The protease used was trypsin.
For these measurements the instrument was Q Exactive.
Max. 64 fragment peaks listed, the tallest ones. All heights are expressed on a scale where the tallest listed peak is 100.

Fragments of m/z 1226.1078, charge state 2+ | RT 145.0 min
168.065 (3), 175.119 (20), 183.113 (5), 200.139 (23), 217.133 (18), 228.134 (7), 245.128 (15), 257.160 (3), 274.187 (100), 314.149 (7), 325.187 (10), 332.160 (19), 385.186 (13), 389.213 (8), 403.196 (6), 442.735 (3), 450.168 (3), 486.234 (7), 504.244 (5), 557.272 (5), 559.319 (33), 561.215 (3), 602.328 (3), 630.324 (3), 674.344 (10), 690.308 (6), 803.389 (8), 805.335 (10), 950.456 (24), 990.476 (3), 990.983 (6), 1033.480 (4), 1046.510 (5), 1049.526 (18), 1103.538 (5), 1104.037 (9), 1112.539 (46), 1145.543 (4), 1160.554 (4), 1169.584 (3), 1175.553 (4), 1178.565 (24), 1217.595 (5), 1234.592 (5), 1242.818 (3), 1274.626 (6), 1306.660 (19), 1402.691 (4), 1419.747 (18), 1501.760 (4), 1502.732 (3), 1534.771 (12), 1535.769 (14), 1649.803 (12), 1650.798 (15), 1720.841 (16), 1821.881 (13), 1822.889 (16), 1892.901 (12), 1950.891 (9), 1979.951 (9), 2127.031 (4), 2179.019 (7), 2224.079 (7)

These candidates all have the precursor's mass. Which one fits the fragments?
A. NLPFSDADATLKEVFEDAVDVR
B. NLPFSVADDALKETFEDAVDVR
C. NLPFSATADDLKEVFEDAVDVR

It's C: NLPFSATADDLKEVFEDAVDVR.

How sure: almost certain, 99%
Marked peaks:
mz,ion
175.119,y1
200.139,a2
217.133,internal-PF-CO
228.134,b2
245.128,internal-PF
257.160,y2-NH3
274.187,y2
314.149,internal-PFS-H2O
325.187,b3
332.160,internal-PFS
389.213,y3
403.196,internal-PFSA
504.244,internal-PFSAT
559.319,y5
602.328,a6
630.324,b6
674.344,y6
803.389,y7
950.456,y8
990.476,y18(2+)
990.983,y18(2+) 13C
1049.526,y9
1103.538,y20-H2O(2+)
1104.037,y20-NH3(2+)
1112.539,y20(2+)
1145.543,b11
1160.554,y10-H2O
1178.565,y10
1217.595,p-NH3(2+)
1306.660,y11
1402.691,b13
1419.747,y12
1501.760,b14
1534.771,y13
1535.769,y13 13C
1649.803,y14
1650.798,y14 13C
1720.841,y15
1821.881,y16
1822.889,y16 13C
1892.901,b17
1979.951,y18
2127.031,y19
2224.079,y20